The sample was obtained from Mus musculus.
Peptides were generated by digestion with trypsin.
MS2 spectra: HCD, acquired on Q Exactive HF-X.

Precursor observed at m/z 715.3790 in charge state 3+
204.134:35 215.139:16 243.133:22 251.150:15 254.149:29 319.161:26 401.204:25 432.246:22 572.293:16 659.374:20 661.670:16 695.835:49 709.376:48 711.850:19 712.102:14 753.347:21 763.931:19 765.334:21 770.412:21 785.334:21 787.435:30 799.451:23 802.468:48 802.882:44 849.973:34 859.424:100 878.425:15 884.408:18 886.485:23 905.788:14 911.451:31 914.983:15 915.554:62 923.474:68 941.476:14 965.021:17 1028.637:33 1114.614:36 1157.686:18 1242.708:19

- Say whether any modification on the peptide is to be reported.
  No.

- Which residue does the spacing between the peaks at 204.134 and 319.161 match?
  The gap comes to 115.027. The residue that fits is aspartate (D), residue mass 115.027.

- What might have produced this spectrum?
  QSTETAANVKDLVQNLLDGK (99%)

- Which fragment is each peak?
  204.134 = y2, 319.161 = y3, 432.246 = y4, 659.374 = y6, 787.435 = y7, 1114.614 = y10, 1242.708 = y11, 763.931 = y14²⁺, 799.451 = y15²⁺, 849.973 = y16²⁺, 965.021 = y18²⁺, 770.412 = y7-NH3, 884.408 = b9-H2O, 709.376 = p-H2O³⁺
Probably co-isolated: GTIEILSDVQLIK, charge 2, m/z 714.92; its peaks: 401.204 = b4, 802.468 = y7, 915.554 = y8, 1028.637 = y9, 1157.686 = y10